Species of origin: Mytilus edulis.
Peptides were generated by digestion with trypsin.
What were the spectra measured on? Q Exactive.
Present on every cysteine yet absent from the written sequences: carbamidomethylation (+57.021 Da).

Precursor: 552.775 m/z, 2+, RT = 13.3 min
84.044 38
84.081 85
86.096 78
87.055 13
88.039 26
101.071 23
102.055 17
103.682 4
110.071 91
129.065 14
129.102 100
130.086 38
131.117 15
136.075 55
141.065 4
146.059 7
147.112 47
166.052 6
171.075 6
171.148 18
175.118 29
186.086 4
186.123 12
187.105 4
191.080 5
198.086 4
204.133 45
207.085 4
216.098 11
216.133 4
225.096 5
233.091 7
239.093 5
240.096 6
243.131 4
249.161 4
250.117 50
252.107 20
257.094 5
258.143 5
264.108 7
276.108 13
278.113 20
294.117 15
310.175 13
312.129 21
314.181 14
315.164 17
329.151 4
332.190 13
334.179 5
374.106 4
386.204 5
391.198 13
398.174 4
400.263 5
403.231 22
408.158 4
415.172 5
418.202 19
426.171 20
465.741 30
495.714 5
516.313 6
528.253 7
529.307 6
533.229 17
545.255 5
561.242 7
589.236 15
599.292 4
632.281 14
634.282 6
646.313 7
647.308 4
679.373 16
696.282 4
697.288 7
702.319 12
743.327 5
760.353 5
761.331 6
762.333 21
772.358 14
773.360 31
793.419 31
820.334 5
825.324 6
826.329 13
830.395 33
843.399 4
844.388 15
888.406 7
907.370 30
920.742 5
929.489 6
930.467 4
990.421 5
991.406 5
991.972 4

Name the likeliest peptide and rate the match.
SSHNYLAQGK 0.99

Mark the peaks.
y1 147.11, y2 204.13, y3 332.19, y4 403.23, y5 516.31, y6 679.37, y7 793.42, y8 930.47, y8 2+ 465.74, b3 312.13, b4 426.17, b5 589.24, b6 702.32, b7 773.36, y1-H2O 129.10, y1-NH3 130.09, y2-H2O 186.12, y2-NH3 187.11, y3-H2O 314.18, y3-NH3 315.16, y4-NH3 386.20, b3-H2O 294.12, b4-H2O 408.16, a4 398.17, a5 561.24, int. NYL 391.20, int. HNY 415.17, int. HNYL 528.25, immonium Q-NH3 84.04, immonium K-NH3 84.08, immonium L/I 86.10, immonium N 87.06, immonium Q 101.07, immonium H 110.07, immonium Y 136.08

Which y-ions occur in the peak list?
y1, y2, y3, y4, y5, y6, y7 and y8.